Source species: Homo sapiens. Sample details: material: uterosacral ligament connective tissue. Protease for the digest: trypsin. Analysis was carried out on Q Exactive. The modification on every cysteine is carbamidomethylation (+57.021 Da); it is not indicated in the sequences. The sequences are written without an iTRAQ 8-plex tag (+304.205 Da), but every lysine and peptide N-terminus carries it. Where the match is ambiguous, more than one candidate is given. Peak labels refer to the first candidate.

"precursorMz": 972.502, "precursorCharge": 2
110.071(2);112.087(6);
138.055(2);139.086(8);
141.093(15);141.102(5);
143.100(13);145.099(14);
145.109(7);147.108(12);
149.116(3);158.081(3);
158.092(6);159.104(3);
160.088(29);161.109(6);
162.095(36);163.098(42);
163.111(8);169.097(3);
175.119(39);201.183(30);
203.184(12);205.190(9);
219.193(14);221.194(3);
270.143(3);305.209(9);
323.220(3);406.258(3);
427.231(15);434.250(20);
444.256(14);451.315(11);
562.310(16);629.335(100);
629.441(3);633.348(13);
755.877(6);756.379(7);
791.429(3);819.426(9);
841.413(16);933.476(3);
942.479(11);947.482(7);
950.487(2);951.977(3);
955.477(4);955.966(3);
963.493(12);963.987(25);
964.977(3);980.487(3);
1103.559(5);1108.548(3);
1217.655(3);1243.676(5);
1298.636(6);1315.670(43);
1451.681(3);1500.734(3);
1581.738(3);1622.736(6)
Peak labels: 175.119 (y1 +R) | 444.256 (y4 +PAT) | 629.335 (y6 +GQ) | 841.413 (y8 +PD) | 755.877 (y13++) | 434.250 (b1 +E) | 562.310 (b2 +Q) | 633.348 (b3 +A) | 819.426 (b4 +W) | 947.482 (b5 +Q) | 1315.670 (b8 +RPD) | 1500.734 (b10 +GQ) | 158.092 (y1-NH3) | 427.231 (y4-NH3) | 980.487 (y9-NH3) | 1108.548 (y10-NH3) | 1298.636 (b8-NH3) | 406.258 (a1) | 791.429 (a4) | 963.493 (parent-H2O++) | 963.987 (parent-NH3++) | 141.102 (int(PA-CO)) | 169.097 (int(PA)) | 270.143 (int(PAT)) | 112.087 (immonium R-NH3) | 305.209 (whole tag) | 756.379 (y13++ 13C)
Best match: EQAWQRPDGQPATR - 0.99
Modifications: only the fixed ones
Chemical formula: C76[13C]7H130N27[15N]O26
Explained intensity: 53%
Bond coverage: 9 of 13
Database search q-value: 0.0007
Taxon: Homo sapiens
Precursor neutral mass: 1942.989 Da
Residues the ladder does not order: P7-D8, G9-Q10, P11-T13